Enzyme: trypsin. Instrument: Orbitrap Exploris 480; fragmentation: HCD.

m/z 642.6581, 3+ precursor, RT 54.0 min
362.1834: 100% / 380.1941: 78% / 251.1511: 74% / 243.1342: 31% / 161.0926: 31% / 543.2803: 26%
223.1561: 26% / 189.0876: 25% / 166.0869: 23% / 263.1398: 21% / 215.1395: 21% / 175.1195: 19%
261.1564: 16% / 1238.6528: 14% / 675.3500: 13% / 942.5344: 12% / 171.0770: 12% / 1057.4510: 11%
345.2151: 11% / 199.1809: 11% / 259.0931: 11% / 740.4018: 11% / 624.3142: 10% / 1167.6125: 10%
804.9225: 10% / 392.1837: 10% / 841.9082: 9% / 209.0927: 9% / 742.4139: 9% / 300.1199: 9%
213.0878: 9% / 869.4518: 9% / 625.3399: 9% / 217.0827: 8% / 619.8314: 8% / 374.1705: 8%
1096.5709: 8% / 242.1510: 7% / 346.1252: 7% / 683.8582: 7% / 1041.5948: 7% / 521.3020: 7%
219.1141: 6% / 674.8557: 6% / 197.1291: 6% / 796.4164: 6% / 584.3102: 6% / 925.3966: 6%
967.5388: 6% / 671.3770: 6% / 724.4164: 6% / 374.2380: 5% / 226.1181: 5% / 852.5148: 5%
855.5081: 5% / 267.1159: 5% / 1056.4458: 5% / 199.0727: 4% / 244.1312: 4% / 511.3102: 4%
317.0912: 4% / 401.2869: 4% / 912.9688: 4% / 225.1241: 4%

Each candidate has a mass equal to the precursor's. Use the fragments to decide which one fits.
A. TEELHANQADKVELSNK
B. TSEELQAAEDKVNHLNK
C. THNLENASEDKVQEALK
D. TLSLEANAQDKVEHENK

Final answer: B, TSEELQAAEDKVNHLNK.

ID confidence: 0.99
Peak annotations: 161.0926 [a2], 171.0770 [b2-18], 189.0876 [b2], 244.1312 [y2-17], 261.1564 [y2], 300.1199 [b3-18], 346.1252 [int. SEE], 374.2380 [y3], 584.3102 [y10(2+)], 619.8314 [y11(2+)], 625.3399 [y5], 674.8557 [y12-18(2+)], 675.3500 [y12-17(2+)], 683.8582 [y12(2+)], 724.4164 [y6], 740.4018 [y13(2+)], 796.4164 [y14-17(2+)], 804.9225 [y14(2+)], 852.5148 [y7], 869.4518 [y15(2+)], 912.9688 [y16(2+)], 967.5388 [y8], 1056.4458 [b10-18], 1057.4510 [b10-17], 1096.5709 [y9], 1167.6125 [y10], 1238.6528 [y11]
Likely co-fragmented peptide: LEVSLAKPPSDK, charge 2, m/z 642.37; its peaks: 243.1342 [b2], 543.2803 [y5], 671.3770 [y6], 742.4139 [y7], 942.5344 [y9], 1041.5948 [y10]